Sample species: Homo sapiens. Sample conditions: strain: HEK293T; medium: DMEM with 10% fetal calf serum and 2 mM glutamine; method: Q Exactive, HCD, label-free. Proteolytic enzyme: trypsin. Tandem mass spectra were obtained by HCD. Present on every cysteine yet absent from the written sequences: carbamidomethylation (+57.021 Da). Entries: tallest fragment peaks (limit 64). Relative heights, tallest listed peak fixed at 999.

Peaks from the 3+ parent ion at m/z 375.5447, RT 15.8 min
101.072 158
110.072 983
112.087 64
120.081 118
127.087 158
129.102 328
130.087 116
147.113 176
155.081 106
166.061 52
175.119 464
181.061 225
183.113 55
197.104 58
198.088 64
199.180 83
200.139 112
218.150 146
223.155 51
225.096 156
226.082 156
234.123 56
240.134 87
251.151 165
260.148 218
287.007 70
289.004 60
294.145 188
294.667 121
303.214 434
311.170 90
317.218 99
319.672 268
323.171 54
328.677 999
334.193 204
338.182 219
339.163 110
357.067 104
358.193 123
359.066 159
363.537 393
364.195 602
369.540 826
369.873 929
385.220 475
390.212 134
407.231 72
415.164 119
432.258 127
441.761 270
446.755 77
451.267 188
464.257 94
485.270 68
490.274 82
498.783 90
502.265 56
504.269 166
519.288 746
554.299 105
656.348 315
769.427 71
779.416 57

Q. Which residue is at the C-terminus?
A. It is arginine (R).

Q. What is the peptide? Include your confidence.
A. QNLLHSEKR
P(correct): 99%
Alternative assignments: none

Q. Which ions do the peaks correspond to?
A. y1 = 175.119, y2 = 303.214, y3 = 432.258, y4 = 519.288, y4²⁺ = 260.148, y5 = 656.348, y5²⁺ = 328.677, y6 = 769.427, y6²⁺ = 385.220, y7²⁺ = 441.761, y8²⁺ = 498.783, y4-NH3 = 502.265, y5-H2O²⁺ = 319.672, y8-NH3²⁺ = 490.274, b2-H2O = 225.096, b2-NH3 = 226.082, b3-H2O = 338.182, b3-NH3 = 339.163, b4-H2O = 451.267, b5-H2O²⁺ = 294.667, a1 = 101.072, precursor-H2O³⁺ = 369.540, internal LH-CO = 223.155, internal LH = 251.151, Imm-H = 110.072, Imm-R-NH3 = 112.087, precursor-H2O³⁺ iso1 = 369.873